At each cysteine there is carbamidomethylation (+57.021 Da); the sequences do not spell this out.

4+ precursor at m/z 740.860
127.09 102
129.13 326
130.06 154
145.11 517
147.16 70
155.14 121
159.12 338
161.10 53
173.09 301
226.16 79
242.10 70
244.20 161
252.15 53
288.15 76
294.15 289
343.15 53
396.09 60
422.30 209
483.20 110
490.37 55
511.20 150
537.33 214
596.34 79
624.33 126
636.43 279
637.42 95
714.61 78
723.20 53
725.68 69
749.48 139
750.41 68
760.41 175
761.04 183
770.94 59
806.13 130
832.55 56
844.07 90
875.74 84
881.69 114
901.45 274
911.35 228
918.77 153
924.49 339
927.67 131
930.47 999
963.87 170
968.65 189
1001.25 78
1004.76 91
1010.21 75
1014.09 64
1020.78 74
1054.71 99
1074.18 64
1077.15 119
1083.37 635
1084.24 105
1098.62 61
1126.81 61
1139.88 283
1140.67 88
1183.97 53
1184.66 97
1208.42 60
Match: ATSGDNHLGGDDWDDRIVTWLVDKFK
Probability: 99%
Also possible: nothing close
Elemental formula: C131H194N36O43
Calculated mass: 2959.4100 Da
Bond coverage: 16 of 25
From protein: Chaperone protein DnaK (dnaK, A0QQC8)
Measured neutral mass: 2959.411 Da
Stretches of unproven order: G4-D5, G10-D11, W13-W20
Labelled peaks: y1-H2O at 129.13; a2 at 145.11; y1 at 147.16; b2-H2O at 155.14; immonium W at 159.12; b2 at 173.09; b3-H2O at 242.10; y2 at 294.15; y3 at 422.30; y4 at 537.33; y5 at 636.43; y5 iso1 at 637.42; y6 at 749.48; y6 iso1 at 750.41; y12 2+ or y19 3+ at 760.41; y20 3+ at 806.13; y21 3+ at 844.07; y23 3+ at 901.45; y14 2+ at 911.35; y24 3+ at 930.47; y25 3+ at 963.87; y15 2+ at 968.65; y17 2+ at 1054.71; y18-H2O 2+ at 1074.18; y18 2+ at 1083.37; y19 2+ at 1139.88; y20 2+ at 1208.42

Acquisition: Sampled organism(s): Mycolicibacterium smegmatis. Recorded for this sample: material: whole cells; medium: Middlebrook 7H9; time: mid-exponential phase (OD600 0.8); genotype: nagA deletion mutant. Proteins were subjected to digestion with trypsin. Instrument | Orbitrap Fusion. Expect fragment mass errors of up to 0.5 m/z.